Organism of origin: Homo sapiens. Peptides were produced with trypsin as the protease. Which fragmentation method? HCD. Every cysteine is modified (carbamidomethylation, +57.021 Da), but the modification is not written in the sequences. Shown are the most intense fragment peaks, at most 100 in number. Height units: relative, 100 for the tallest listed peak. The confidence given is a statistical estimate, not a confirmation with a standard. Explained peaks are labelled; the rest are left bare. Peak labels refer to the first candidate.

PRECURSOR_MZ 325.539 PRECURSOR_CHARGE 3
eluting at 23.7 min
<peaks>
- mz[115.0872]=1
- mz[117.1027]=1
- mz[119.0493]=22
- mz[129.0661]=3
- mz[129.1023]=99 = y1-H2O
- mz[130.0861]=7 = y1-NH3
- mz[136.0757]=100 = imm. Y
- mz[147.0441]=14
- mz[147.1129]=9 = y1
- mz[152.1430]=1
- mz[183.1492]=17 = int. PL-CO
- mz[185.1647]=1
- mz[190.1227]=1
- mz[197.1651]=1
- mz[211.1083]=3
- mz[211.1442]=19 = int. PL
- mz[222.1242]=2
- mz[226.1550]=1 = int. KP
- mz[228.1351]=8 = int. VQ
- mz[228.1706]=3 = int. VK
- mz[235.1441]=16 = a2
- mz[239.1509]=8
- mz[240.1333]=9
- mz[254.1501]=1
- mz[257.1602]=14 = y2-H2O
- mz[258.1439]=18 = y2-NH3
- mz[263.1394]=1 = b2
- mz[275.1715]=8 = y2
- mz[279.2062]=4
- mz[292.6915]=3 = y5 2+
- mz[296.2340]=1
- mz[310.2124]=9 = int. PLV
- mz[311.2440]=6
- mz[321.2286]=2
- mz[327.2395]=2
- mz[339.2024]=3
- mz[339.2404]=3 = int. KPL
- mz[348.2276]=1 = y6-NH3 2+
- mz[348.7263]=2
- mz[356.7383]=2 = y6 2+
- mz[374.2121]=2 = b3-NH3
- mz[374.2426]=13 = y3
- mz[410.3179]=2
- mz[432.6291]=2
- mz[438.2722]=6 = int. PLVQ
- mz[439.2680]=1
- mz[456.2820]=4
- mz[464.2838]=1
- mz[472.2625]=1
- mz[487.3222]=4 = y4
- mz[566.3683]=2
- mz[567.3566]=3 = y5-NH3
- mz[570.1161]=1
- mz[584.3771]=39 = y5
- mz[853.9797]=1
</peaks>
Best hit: YVKPLVQK (0.99)
Backbone bonds with an ion: 6 of 7; Source protein: Cochlin (COCH, O43405); Position in protein: 342-349; Order taken from the database: Y1-V2